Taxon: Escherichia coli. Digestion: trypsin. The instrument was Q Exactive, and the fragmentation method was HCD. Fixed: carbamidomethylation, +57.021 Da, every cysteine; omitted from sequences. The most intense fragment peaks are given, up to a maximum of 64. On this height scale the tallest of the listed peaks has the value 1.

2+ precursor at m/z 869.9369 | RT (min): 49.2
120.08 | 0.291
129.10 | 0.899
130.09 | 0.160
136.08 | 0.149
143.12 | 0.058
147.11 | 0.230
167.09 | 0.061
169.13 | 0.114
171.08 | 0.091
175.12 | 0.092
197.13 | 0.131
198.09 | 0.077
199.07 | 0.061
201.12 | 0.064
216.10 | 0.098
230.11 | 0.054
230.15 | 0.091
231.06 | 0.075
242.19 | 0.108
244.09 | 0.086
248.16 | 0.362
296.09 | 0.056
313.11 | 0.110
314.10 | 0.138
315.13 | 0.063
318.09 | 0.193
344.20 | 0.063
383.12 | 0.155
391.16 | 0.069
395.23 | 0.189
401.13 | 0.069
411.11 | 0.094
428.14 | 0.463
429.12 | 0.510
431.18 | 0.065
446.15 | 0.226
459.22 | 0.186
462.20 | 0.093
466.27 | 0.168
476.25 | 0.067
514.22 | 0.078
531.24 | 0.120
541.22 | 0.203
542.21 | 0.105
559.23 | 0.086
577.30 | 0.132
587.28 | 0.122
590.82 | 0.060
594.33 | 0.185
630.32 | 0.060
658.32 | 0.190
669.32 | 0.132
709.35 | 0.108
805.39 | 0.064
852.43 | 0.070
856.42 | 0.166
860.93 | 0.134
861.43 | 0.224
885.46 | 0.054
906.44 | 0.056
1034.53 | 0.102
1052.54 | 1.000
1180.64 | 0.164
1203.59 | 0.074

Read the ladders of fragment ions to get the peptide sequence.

Precursor m/z 869.9369 at 2+ works out to 1737.859 Da neutral mass.

y series (read from the C-terminus; start 19.018, water plus a proton):
y1 147.11: +128.09 = K
y2 248.16: +101.05 = T
y3 395.23: +147.07 = F
y4 466.27: +71.04 = A
y5 594.33: +128.06 = Q
y6 709.35: +115.02 = D
y7 856.42: +147.07 = F
y9 1052.54: +196.12 = possibly P + V
y10 1180.64: +128.10 = K
MH+ - last y ion: 558.23 = a gap of unknown composition

Here is the b series, read from the N-terminus and starting from a proton (1.007):
b2 216.10: +215.09 = possibly N + T, or Q + S
b4 446.15: +230.05 = perhaps D + D
b5 559.23: +113.08 = L/I

Partial sequence: <gap 215.09><gap 230.05>LK<gap 196.12>FDQAFTK. Each L may be isoleucine.

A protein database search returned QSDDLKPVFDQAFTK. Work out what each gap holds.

215.09 Da is QS, whose residues add up to 215.091.
230.05 Da is DD, whose residues add up to 230.054.
196.12 Da is PV, whose residues add up to 196.121.
Calculated mass 1737.857 Da; observed 1737.859 Da.

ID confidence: 99%
Ion assignments: immonium F (120.08), y1-H2O (129.10), y1-NH3 (130.09), y1 (147.11), internal-PV-CO (169.13), internal-PV (197.13), b2-H2O (198.09), b2-NH3 (199.07), b2 (216.10), y2-H2O (230.15), internal-DD (231.06), internal-LK (242.19), internal-DQ (244.09), y2 (248.16), b3-H2O (313.11), b3-NH3 (314.10), internal-DQA (315.13), internal-SDD (318.09), internal-PVF (344.20), internal-FDQ (391.16), y3 (395.23), b4-H2O (428.14), b4-NH3 (429.12), b4 (446.15), internal-PVFD (459.22), internal-FDQA (462.20), y4 (466.27), a5 (531.24), b5-H2O (541.22), b5-NH3 (542.21), b5 (559.23), y5-NH3 (577.30), internal-PVFDQ (587.28), y10 2+ (590.82), y5 (594.33), internal-PVFDQA (658.32), b6-H2O (669.32), y6 (709.35), y7 (856.42), prec-H2O 2+ (860.93), prec-NH3 2+ (861.43), y9-H2O (1034.53), y9 (1052.54), y10 (1180.64)